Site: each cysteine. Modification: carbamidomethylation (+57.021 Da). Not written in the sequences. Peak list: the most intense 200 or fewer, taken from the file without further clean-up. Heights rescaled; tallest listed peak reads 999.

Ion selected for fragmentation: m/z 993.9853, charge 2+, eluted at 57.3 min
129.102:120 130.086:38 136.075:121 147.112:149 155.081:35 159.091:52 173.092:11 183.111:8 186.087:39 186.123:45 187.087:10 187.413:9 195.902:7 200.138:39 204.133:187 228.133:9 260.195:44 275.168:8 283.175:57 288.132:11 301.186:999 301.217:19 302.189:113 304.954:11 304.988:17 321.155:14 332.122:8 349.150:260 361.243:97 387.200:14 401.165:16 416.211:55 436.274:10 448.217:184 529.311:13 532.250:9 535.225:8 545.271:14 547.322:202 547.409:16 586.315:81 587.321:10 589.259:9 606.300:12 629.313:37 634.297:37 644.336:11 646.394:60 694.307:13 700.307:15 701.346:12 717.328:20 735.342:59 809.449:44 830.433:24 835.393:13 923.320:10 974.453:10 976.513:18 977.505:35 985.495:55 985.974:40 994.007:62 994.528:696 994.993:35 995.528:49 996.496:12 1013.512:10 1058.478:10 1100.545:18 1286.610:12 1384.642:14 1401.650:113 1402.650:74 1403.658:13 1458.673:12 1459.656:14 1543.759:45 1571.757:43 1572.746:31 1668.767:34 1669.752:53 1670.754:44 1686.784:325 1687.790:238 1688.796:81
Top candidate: QVMNRPSSISWDGLDPGK - 99%
Modified residues: none; Mass error: -3.5 ppm; Share of listed intensity explained: 56%; Taxon: Mus musculus; Observed mass: 1985.956 Da; Order not shown by the fragments: Q1-V2, M3-R5, P6-I9
Assignments:
ion	m/z
y1	147.112
y2	204.133
y3	301.186
y4	416.211
y6	586.315
y7	701.346
y9	974.453
b2	228.133
b5	629.313
b9	1013.512
b10	1100.545
b12	1401.650
b13	1458.673
b14	1571.757
b15	1686.784
y1-H2O	129.102
y1-NH3	130.086
y2-H2O	186.123
y3-H2O	283.175
b9-NH3	996.496
b15-H2O	1668.767
b15-NH3	1669.752
a2	200.138
a14	1543.759
int PG	155.081
int ISW	387.200
int DGLD	401.165
imm W	159.091
y3 isotope	302.189
y6 isotope	587.321
b12 isotope	1402.650
b12 2nd isotope	1403.658
b15-NH3 isotope	1670.754
b15 isotope	1687.790
b15 2nd isotope	1688.796

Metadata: Organism of origin: Mus musculus. Sample details: material: male germ cells; fraction: fraction 5. enzyme=trypsin. Precursors were fragmented using HCD; instrument: Q Exactive HF.